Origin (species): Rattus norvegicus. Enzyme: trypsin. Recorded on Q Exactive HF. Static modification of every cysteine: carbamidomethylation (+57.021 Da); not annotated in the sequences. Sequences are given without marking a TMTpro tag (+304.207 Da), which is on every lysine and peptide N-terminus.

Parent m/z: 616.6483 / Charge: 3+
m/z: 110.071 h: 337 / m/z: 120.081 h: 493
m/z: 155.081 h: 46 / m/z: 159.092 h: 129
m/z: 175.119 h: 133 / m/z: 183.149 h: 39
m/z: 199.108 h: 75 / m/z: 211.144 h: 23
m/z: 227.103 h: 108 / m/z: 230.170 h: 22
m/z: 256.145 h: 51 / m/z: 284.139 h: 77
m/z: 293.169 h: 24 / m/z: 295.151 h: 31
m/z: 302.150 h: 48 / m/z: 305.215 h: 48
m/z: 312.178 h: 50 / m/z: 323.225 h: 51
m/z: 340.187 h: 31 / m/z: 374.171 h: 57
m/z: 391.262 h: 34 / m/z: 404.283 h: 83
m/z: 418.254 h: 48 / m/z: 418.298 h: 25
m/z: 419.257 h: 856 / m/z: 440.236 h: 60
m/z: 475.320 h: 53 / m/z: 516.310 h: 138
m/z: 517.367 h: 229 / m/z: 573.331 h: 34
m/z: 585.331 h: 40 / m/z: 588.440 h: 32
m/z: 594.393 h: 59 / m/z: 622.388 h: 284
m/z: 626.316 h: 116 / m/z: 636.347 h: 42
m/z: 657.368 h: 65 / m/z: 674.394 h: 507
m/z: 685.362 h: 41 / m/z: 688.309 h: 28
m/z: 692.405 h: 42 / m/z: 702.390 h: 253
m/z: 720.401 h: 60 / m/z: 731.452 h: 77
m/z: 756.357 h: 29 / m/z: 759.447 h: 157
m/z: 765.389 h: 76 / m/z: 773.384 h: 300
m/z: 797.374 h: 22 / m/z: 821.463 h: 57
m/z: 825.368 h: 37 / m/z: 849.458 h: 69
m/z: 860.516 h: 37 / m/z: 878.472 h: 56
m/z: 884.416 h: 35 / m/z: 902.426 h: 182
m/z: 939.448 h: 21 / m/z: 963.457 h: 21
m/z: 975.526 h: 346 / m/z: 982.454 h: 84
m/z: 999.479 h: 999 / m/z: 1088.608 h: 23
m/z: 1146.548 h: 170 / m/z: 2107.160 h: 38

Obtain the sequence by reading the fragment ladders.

Neutral mass 1846.923 Da (precursor m/z 616.6483, 3+).

y fragments, read from the C-terminus, starting with one water and one proton (19.018):
y1 175.119: +156.101 = R
y2 312.178: +137.059 = H
y3 440.236: +128.058 = Q
y4 626.316: +186.080 = W
y5 773.384: +147.068 = F
y6 902.426: +129.042 = E
y7 999.479: +97.053 = P
y8 1146.548: +147.069 = F
Taking the last y ion from MH+ leaves 701.38 = a stretch of undetermined residues

b ladder (N-terminus first), start = proton (1.007):
b1 419.257: +418.250 = N with the terminal +304.21
b2 516.310: +97.053 = P
b3 702.390: +186.080 = W
b4 849.458: +147.068 = F

NPWFPEFWQHR, calculated mass 1846.923 Da, is the peptide that was matched.

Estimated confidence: 0.99
Interpreted peaks:
* 175.119 = y1
* 312.178 = y2
* 440.236 = y3
* 626.316 = y4
* 773.384 = y5
* 902.426 = y6
* 999.479 = y7
* 1146.548 = y8
* 419.257 = b1
* 516.310 = b2
* 702.390 = b3
* 849.458 = b4
* 295.151 = y2-NH3
* 756.357 = y5-NH3
* 884.416 = y6-H2O
* 982.454 = y7-NH3
* 685.362 = b3-NH3
* 391.262 = a1
* 674.394 = a3
* 821.463 = a4
* 199.108 = int PE-CO
* 227.103 = int PE
* 256.145 = int PW-CO
* 284.139 = int PW
* 374.171 = int FPE
* 688.309 = int PEFWQ
* 825.368 = int PEFWQH
* 110.071 = H immonium
* 120.081 = F immonium
* 159.092 = W immonium
* 305.215 = intact tag
Probable co-eluting peptide: LGFHLPLEVAYQR, charge 3, m/z 616.35; its peaks: b2 475.320, b3 622.388, y5 636.347, b4 759.447, y6 765.389, y7 878.472, y8 975.526, y9 1088.608